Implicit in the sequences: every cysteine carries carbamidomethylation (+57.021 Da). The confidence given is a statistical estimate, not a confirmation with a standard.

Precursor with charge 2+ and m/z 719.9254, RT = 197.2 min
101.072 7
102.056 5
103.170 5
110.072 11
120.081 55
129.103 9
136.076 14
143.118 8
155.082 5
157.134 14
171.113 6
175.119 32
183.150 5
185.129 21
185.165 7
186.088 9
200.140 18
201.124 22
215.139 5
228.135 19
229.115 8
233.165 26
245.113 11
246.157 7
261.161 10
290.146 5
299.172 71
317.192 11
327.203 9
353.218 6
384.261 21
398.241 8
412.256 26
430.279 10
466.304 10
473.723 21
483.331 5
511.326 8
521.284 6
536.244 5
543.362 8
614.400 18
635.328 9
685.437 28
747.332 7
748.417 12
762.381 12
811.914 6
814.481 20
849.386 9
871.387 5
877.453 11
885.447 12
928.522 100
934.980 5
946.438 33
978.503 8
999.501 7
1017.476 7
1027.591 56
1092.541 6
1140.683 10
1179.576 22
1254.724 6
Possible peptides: {"LANLVNEAALLAAR": "99%"}
Formula: C63H111N19O19
Mass error: +4.1 ppm
Intensity explained: 55%
Explained peaks: y(9) 928.522, b(3) 299.172, y(10) 1027.591, y(1) 175.119, y(7) 685.437, b(4) 412.256, a(4) 384.261, b(2) 185.129, y(8) 814.481, internal NL 228.135, internal NL-CO 200.140, y(6) 614.400, a(2) 157.134, y(3) 317.192, y(4) 430.279, y(11) 1140.683, internal NLV 327.203, internal AN 186.088, y(5) 543.362, internal ANLV 398.241, b(5) 511.326, y(2) 246.157, y(12) 1254.724, Imm-E 102.056, a(5) 483.331

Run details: The proteins underwent trypsin digestion. The measurements used Q Exactive as the mass spectrometer and HCD for fragmentation.